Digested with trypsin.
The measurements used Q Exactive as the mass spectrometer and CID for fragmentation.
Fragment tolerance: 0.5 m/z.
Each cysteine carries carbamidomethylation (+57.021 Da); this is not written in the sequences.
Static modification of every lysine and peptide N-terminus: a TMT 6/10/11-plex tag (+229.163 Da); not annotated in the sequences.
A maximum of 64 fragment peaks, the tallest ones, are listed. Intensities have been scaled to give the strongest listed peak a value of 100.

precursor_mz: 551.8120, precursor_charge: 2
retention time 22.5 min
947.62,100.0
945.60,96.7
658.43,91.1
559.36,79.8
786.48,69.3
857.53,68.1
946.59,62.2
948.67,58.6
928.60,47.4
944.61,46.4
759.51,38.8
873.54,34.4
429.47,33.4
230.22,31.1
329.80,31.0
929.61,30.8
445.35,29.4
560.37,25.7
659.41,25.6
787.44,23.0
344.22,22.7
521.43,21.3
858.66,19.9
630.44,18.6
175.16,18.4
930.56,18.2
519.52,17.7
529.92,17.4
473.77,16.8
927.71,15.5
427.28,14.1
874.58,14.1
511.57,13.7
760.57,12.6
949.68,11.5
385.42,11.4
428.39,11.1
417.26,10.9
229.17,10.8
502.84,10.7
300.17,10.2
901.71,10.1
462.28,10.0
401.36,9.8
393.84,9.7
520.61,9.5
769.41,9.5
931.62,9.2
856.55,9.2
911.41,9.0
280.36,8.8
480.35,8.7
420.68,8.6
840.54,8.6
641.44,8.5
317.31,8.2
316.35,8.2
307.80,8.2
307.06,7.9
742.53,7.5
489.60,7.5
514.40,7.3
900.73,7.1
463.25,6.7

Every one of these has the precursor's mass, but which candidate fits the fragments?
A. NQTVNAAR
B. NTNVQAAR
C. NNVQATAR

Select B (NTNVQAAR). In terms of matched b and y ions, the counts are 9 for A, 11 for B and 5 for C.

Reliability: 99%
Fragment annotation: 175.16 (y1), 229.17 (y2-NH3), 316.35 (a1), 317.31 (y3), 329.80 (y6 2+), 344.22 (b1), 417.26 (a2), 427.28 (b2-H2O), 445.35 (b2 or y4), 559.36 (b3), 560.37 (b3 M+1), 630.44 (a4), 641.44 (b4-NH3 or y6-NH3), 658.43 (y6), 659.41 (y6 M+1), 742.53 (y7-NH3), 759.51 (y7), 760.57 (y7 M+1), 769.41 (b5-NH3), 786.48 (b5), 787.44 (b5 M+1), 840.54 (b6-NH3), 857.53 (b6), 858.66 (b6 M+1), 928.60 (b7), 929.61 (b7 M+1)